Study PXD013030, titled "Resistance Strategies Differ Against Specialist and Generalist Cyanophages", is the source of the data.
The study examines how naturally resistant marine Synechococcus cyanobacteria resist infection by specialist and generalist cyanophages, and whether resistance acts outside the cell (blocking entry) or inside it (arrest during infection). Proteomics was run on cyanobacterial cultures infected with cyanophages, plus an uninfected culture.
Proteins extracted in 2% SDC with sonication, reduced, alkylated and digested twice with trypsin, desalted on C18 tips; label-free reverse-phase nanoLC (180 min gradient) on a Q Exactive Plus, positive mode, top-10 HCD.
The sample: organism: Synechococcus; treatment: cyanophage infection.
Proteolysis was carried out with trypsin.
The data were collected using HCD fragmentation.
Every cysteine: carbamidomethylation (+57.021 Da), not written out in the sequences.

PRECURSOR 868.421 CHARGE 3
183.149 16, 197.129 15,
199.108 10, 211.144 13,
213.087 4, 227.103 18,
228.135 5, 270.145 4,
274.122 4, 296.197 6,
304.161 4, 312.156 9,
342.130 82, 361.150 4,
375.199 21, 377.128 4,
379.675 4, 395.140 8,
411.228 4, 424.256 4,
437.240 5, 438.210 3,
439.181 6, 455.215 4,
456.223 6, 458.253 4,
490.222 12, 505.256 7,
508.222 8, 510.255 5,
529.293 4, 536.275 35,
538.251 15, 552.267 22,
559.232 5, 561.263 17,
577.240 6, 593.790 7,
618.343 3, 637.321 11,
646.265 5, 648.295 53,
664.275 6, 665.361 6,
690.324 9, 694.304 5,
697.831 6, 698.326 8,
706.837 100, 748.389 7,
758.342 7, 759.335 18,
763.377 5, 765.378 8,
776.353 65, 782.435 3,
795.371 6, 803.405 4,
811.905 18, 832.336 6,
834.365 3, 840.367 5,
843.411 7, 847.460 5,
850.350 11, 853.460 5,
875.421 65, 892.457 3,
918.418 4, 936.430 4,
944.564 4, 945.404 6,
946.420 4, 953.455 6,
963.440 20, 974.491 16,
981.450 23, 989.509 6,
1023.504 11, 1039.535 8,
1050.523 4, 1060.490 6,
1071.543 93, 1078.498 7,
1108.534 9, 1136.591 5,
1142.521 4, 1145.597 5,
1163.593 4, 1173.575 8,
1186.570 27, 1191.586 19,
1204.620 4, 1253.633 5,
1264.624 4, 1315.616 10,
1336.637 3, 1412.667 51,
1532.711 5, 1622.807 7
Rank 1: WSSICSFLPLPEDPVVQSADAER - 0.99
Elemental formula: C115H175N29O38S | Explained intensity: 81% | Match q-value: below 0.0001
Peak annotations: int. LP-CO at 183.149, int. PV at 197.129, int. PE-CO at 199.108, int. LP at 211.144, int. DP at 213.087, int. PE at 227.103, int. VQ at 228.135, b_2 at 274.122, int. PVV at 296.197, y_2 at 304.161, int. DPV at 312.156, int. PED at 342.130, b_3 at 361.150, y_3 at 375.199, int. CSF-H2O at 377.128, y_7-H2O++ at 379.675, int. CSF at 395.140, int. PVVQ at 424.256, int. PLPE at 437.240, y_8++ at 438.210, int. PEDP at 439.181, int. LPED at 455.215, b_4-H2O at 456.223, y_4 at 490.222, int. ICSF at 508.222, y_10++ at 536.275, int. PEDPV at 538.251, int. PLPED at 552.267, y_5 at 561.263, y_11++ at 593.790, int. PEDPVV at 637.321, y_6 at 648.295, y_13-H2O++ at 697.831, y_13-NH3++ at 698.326, y_13++ at 706.837, y_7-H2O at 758.342, y_14++ at 763.377, y_7 at 776.353, y_15++ at 811.905, b_7-H2O at 850.350, y_8 at 875.421, a_8 at 953.455, b_8-H2O at 963.440, y_9 at 974.491, b_8 at 981.450, b_9-H2O at 1060.490, y_10 at 1071.543, b_9 at 1078.498, a_10 at 1163.593, b_10-H2O at 1173.575, y_11 at 1186.570, b_10 at 1191.586, y_12 at 1315.616, y_13 at 1412.667, b_13 at 1532.711, y_15 at 1622.807